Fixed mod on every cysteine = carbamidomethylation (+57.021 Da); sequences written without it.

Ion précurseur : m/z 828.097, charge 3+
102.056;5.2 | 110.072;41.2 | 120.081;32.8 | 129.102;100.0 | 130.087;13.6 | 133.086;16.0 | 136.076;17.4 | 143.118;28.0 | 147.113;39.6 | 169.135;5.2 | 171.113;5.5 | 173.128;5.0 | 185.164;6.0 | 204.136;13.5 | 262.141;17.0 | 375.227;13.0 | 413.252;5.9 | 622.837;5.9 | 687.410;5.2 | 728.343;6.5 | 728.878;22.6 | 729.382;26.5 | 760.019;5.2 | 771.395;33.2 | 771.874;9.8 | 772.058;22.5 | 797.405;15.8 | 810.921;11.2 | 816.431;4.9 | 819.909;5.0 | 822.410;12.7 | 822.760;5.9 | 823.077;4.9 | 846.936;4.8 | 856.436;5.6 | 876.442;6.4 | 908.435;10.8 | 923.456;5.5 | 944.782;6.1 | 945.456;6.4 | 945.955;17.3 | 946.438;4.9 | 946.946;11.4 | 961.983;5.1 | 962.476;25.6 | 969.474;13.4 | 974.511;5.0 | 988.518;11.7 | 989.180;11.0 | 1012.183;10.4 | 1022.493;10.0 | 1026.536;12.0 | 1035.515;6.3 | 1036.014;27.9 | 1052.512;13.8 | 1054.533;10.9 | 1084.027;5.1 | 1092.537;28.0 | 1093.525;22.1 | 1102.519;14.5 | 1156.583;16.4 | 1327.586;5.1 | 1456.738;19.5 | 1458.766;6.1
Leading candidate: AVKNFTEVHPDYGSHIQALLDK [high, 99%]
Calculated monoisotopic mass: 2481.2652 Da
Protein's organism: Homo sapiens
Observed mass: 2481.269 Da
Peak labels: 102.056 is imm E, 110.072 is imm H, 120.081 is imm F, 129.102 is y1-H2O, 130.087 is y1-NH3, 136.076 is imm Y, 143.118 is a2, 147.113 is y1, 171.113 is b2, 262.141 is y2, 375.227 is y3, 413.252 is b4, 622.837 is y11^2+, 687.410 is y6, 728.878 is y13^2+, 729.382 is y13^2+ isotope, 771.395 is y20^3+, 797.405 is y14^2+, 822.410 is prec-NH3^3+, 846.936 is y15^2+, 961.983 is y17^2+, 962.476 is b17^2+, 1026.536 is b9, 1035.515 is y18^2+, 1054.533 is b19^2+, 1084.027 is y19-NH3^2+, 1092.537 is y19^2+, 1156.583 is y20^2+, 1456.738 is y13

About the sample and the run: Biological source: Homo sapiens. Experimental condition: method: Q Exactive, LC-MS/MS. Protein digestion was performed with trypsin. MS2 fragmentation method: HCD.